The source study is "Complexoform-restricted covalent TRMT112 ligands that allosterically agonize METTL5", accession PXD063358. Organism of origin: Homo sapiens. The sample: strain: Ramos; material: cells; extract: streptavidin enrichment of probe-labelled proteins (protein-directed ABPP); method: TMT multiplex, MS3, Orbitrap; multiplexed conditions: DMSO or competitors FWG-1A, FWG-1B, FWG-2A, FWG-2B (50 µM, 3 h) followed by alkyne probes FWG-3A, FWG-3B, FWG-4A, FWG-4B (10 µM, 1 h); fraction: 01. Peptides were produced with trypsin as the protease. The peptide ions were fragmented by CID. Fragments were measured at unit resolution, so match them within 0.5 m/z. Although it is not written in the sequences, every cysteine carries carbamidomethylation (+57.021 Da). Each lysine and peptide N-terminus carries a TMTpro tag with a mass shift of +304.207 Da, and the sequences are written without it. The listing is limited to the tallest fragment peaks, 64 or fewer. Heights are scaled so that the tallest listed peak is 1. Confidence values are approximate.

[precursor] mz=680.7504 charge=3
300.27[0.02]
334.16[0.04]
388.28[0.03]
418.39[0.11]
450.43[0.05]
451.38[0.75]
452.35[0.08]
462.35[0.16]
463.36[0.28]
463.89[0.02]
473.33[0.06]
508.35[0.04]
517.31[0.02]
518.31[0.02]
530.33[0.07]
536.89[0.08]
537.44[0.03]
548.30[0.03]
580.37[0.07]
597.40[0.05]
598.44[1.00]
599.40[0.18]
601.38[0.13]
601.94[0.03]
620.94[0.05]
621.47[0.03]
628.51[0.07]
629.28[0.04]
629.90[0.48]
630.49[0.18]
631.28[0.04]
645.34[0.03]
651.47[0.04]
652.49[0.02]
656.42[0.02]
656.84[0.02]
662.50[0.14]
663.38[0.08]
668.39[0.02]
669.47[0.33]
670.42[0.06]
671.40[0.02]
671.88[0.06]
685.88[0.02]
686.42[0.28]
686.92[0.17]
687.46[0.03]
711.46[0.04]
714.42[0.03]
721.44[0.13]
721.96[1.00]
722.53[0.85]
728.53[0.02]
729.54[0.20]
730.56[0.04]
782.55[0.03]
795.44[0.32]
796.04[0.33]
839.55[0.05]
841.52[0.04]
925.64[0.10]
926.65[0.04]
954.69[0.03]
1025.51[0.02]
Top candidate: LPLTPVFEGLAFK
Confidence in the match: 99%
Calculated monoisotopic mass: 2039.2316 Da
Intensity explained: 64%
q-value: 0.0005
Protein match: Nuclear pore complex protein Nup160 (NUP160, Q12769)
Position in protein: 1237-1249
Observed mass: 2039.229 Da
Order not shown by the fragments: P2-L3, P5-V6
Matched peaks:
b1 418.39
y1 451.38
y1 iso1 452.35
b6++ 463.36
b7++ 536.89
y2 598.44
y2 iso1 599.40
b8++ 601.38
b3 628.51
b9++ 629.90
y3-H2O 651.47
y3 669.47
y3 iso1 670.42
b10++ 686.42
b11++ 721.96
b4 729.54
b4 iso1 730.56
y4 782.55
b12++ 795.44
y5 839.55
b6 925.64
b6 iso1 926.65